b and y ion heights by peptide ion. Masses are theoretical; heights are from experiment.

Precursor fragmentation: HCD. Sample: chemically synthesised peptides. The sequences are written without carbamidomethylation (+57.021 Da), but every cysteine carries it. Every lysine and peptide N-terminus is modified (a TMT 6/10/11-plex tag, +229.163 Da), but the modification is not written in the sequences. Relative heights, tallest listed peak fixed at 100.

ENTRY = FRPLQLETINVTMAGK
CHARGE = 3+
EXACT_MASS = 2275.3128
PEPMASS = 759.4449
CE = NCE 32
# Peak m/z	relative abundance	ion
376.276	32	y1
377.239	5	b1
433.297	41	y2
504.334	54	y3
557.335	10	b7(2+)
607.858	34	b8(2+)
635.375	46	y4
664.400	39	b9(2+)
721.422	100	b10(2+)
736.422	63	y5
770.956	39	b11(2+)
821.480	37	b12(2+)
835.491	12	y6
872.497	12	y14(2+)
887.000	10	b13(2+)
922.519	10	b14(2+)
949.534	20	y7
1214.709	7	b8
1441.836	5	b10
$$$$

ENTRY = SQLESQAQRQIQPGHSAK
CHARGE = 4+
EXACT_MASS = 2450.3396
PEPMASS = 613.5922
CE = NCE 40
# Peak m/z	relative abundance	ion
317.202	11	b1
336.206	18	y4(2+)
356.212	4	y8(3+)
376.276	65	y1
413.243	8	y6(2+)
445.261	30	b2
447.313	50	y2
534.345	100	y3
558.345	24	b3
629.341	22	b9(2+)
671.404	12	y4
687.387	26	b4
693.370	21	b10(2+)
712.389	3	y17(3+)
728.425	12	y5
749.912	23	b11(2+)
774.419	10	b5
775.442	7	y12(2+)
813.942	22	b12(2+)
825.478	17	y6
882.987	8	y14(2+)
890.979	11	b14(2+)
902.478	7	b6
973.515	4	b7
$$$$

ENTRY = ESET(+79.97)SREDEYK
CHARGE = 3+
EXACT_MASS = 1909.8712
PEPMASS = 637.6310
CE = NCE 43
# Peak m/z	relative abundance	ion
359.213	40	b1
376.276	100	y1
446.245	33	b2
534.780	6	y6(2+)
539.339	70	y2
575.287	33	b3
578.296	30	y7(2+)
668.382	57	y3
783.409	29	y4
912.451	21	y5
1128.477	9	b7
$$$$

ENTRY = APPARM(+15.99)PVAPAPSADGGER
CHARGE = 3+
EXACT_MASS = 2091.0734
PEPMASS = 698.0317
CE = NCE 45
# Peak m/z	relative abundance	ion
175.119	31	y1
181.095	2	y3(2+)
301.207	42	b1
304.162	2	y2
361.183	2	y3
361.729	16	b5(2+)
394.680	4	y8(2+)
398.260	8	b2
418.204	100	y4
435.247	1	b6(2+)
533.231	10	y5
566.350	11	b4
568.826	2	b9(2+)
604.269	5	y6
652.871	1	b11(2+)
691.301	7	y7
788.353	13	y8
859.390	5	y9
956.443	22	y10
1027.480	9	y11
1126.549	2	y12
1223.601	12	y13
$$$$